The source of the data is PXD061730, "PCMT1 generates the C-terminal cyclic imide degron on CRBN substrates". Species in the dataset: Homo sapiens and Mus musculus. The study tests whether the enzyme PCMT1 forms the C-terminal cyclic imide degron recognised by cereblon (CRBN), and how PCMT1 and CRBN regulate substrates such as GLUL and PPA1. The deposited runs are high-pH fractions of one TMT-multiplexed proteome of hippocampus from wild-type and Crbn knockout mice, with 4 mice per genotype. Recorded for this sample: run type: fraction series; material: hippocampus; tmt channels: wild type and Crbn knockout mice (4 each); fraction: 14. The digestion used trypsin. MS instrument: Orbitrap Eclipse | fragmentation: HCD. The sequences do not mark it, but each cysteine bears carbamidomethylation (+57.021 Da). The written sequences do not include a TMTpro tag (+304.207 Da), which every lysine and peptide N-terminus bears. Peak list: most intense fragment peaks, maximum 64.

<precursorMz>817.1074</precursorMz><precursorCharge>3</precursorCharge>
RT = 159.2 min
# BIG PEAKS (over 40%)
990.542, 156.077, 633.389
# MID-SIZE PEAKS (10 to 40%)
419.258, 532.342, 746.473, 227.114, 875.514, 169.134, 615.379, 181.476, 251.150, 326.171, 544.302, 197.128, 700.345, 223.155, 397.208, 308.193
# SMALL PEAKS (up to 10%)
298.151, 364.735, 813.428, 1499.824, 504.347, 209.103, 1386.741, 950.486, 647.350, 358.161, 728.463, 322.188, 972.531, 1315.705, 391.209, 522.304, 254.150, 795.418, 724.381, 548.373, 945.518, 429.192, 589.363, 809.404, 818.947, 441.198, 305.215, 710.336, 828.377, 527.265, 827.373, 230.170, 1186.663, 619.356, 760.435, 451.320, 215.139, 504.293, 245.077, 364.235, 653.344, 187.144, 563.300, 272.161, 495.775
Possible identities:
1. NLTIEDPVEALHLGTLMAAH 99%
Theoretical neutral mass: 2448.3007 Da
Precursor mass error: -0.1 ppm
Intensity explained: 83%
Bonds covered: 16 of 19
Observed mass: 2448.300 Da
Specificity: one end was not made by the enzyme
Order taken from the database: P7-V8, G14-L16
Assignments: y1 = 156.077, PV-CO internal = 169.134, LT-CO internal = 187.144, PV internal = 197.128, y2-H2O = 209.103, LT internal = 215.139, LH-CO internal = 223.155, y2 = 227.114, ED internal = 245.077, LH internal = 251.150, LGT-H2O internal = 254.150, LGT internal = 272.161, y3 = 298.151, whole tag = 305.215, ALH internal = 322.188, PVE internal = 326.171, IED internal = 358.161, LHL internal = 364.235, PVEA internal = 397.208, b1 = 419.258, y4 = 429.192, EDPV internal = 441.198, a2 = 504.347, b2 = 532.342, b3-H2O = 615.379, b3 = 633.389, PVEALH internal = 647.350, y7 = 700.345, b4-H2O = 728.463, b4 = 746.473, y8-H2O = 795.418, y8 = 813.428, b12(2+) = 818.947, b5 = 875.514, b15-H2O(2+) = 945.518, y9 = 950.486, b6-H2O = 972.531, b6 = 990.542, b8 = 1186.663, b9 = 1315.705, b10 = 1386.741, b11 = 1499.824